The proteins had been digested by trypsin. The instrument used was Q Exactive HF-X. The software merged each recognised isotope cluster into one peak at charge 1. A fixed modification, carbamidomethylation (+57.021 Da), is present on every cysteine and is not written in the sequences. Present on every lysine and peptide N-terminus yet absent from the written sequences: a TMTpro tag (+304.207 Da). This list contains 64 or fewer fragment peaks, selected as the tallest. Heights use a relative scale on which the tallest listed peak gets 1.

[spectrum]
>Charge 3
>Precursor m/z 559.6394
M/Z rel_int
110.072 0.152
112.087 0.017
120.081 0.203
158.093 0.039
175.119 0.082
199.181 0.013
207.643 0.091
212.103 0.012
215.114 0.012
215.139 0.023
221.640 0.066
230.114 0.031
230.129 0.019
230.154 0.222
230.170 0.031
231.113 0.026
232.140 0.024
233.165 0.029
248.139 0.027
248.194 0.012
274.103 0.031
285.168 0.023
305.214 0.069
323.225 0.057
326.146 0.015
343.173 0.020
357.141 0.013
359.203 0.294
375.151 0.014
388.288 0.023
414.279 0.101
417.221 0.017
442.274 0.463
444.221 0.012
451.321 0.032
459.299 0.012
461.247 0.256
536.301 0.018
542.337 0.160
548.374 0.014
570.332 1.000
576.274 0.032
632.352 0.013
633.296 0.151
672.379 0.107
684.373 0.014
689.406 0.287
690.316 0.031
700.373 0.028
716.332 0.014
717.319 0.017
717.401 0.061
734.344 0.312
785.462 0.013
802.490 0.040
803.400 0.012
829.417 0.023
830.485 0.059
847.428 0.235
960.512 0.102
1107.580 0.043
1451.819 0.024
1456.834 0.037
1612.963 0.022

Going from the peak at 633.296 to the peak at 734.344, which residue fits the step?
The gap equals 101.048 and corresponds to threonine (T), which has a residue mass of 101.048.

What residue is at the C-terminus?
Arginine, written R.

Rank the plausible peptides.
HQFLLTGDTQGR (99%)

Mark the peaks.
175.119 y1 +R; 232.140 y2 +G; 461.247 y4 +TQ; 576.274 y5 +D; 633.296 y6 +G; 734.344 y7 +T; 847.428 y8 +L; 960.512 y9 +L; 1107.580 y10 +F; 442.274 b1 +H; 221.640 b1++; 570.332 b2 +Q; 717.401 b3 +F; 359.203 b3++; 830.485 b4 +L; 158.093 y1-NH3; 215.114 y2-NH3; 343.173 y3-NH3; 444.221 y4-NH3; 716.332 y7-H2O; 717.319 y7-NH3; 829.417 y8-H2O; 700.373 b3-NH3; 414.279 a1; 542.337 a2; 689.406 a3; 802.490 a4; 212.103 TQ-H2O internal; 215.139 LT internal; 230.114 TQ internal; 274.103 TGD internal; 375.151 TGDT internal; 110.072 imm. H; 112.087 imm. R-NH3; 120.081 imm. F; 305.214 whole tag

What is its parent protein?
Alpha-1B-glycoprotein (A1BG, P04217), residues 79 to 90.

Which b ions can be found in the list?
b1, b2, b3 and b4.

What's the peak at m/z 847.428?
The peak at m/z 847.428 is y8: the last 8 residues (LTGDTQGR), charge 1+.